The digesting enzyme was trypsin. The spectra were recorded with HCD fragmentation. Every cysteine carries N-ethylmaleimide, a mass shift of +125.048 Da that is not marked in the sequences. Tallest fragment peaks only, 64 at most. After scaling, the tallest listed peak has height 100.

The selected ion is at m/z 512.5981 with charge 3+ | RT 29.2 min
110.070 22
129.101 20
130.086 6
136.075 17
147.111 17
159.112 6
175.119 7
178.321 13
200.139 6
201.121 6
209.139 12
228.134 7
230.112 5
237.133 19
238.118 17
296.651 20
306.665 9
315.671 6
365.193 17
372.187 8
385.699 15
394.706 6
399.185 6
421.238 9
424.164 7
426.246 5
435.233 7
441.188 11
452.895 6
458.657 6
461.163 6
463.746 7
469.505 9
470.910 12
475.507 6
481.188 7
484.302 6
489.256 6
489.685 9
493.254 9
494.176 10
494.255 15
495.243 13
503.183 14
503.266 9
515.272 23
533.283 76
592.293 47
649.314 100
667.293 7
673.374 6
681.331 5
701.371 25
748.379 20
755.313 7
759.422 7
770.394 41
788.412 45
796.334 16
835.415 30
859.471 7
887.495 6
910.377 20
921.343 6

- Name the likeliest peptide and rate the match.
  RAFGTPASVGPSSSSK
Posterior probability: 99%

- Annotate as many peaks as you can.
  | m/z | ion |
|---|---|
| 649.314 | y_7 |
| 533.283 | b_5 |
| 592.293 | y_6 |
| 770.394 | b_8-H2O |
| 835.415 | y_9 |
| 701.371 | b_7 |
| 515.272 | b_5-H2O |
| 296.651 | y_6(2+) |
| 129.101 | y_1-H2O |
| 748.379 | y_8 |
| 147.111 | y_1 |
| 385.699 | b_8-H2O(2+) |
| 495.243 | y_5 |
| 493.254 | y_11-H2O(2+) |
| 306.665 | b_6-H2O(2+) |
| 463.746 | b_10-H2O(2+) |
| 435.233 | b_9-H2O(2+) |
| 673.374 | a_7 |
| 315.671 | b_6(2+) |
| 130.086 | y_1-NH3 |
| 394.706 | b_8(2+) |
| 681.331 | y_15-H2O(2+) |

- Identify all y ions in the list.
  y1, y5, y6, y7, y8 and y9.

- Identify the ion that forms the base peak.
  Identity of m/z 649.314: y_7 - the last 7 residues (GPSSSSK), charge 1+.

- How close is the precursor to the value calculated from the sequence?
  The computed m/z is 512.5986; the error is therefore -1.0 ppm.